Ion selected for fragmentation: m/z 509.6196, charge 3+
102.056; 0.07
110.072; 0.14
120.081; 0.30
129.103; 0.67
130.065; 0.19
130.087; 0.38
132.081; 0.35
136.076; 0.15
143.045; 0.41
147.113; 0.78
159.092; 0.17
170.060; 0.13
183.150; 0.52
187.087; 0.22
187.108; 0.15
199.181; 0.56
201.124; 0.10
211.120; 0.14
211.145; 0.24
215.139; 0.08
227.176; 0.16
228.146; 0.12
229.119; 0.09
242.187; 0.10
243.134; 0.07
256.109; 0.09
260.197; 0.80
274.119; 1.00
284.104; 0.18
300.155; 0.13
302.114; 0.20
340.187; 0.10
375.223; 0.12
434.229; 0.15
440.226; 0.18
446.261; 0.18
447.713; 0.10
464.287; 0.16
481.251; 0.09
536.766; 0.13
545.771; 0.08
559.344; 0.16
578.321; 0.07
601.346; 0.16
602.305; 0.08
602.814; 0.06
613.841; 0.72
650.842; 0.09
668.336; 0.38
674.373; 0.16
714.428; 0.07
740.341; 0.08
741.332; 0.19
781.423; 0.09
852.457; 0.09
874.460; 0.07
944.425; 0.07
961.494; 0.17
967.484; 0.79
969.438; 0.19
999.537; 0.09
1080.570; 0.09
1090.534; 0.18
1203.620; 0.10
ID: LLPLESC(+57.02)IHGFLK (very high, 99%)
Modifications: carbamidomethylation on C7 | Calculated mass: 1525.8327 Da | Precursor mass error: +2.8 ppm | Cleavages seen: 10 of 12 | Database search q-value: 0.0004 | Protein: SPARC-like (LOC116297971, A0A6P8IBH4) | Residues: 180-192
Labelled peaks: Imm-E (102.056) | Imm-H (110.072) | Imm-F (120.081) | y1-H2O (129.103) | y1-NH3 (130.087) | y1 (147.113) | a2 (199.181) | b2 (227.176) | y2-H2O (242.187) | y2 (260.197) | internal-PLE (340.187) | y11+++ (434.229) | y4 (464.287) | y8++ (481.251) | y9-H2O++ (536.766) | y9++ (545.771) | y5 (601.346) | y11++ (650.842) | y6 (714.428) | y7 (874.460) | y8 (961.494) | y9 (1090.534) | y10 (1203.620)
Looks chimeric with: DWARPDLDLADLK (3+, m/z 509.93): b2 (302.114) | y3 (375.223) | y4 (446.261) | y5 (559.344) | y6 (674.373) | b6 (741.332) | b8 (969.438) | y9 (999.537)

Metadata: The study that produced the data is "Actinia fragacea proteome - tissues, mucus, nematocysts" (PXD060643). The sample analysed here came from Actinia fragacea. The peptides come from proteins digested with trypsin. Instrument: Q Exactive HF, HCD.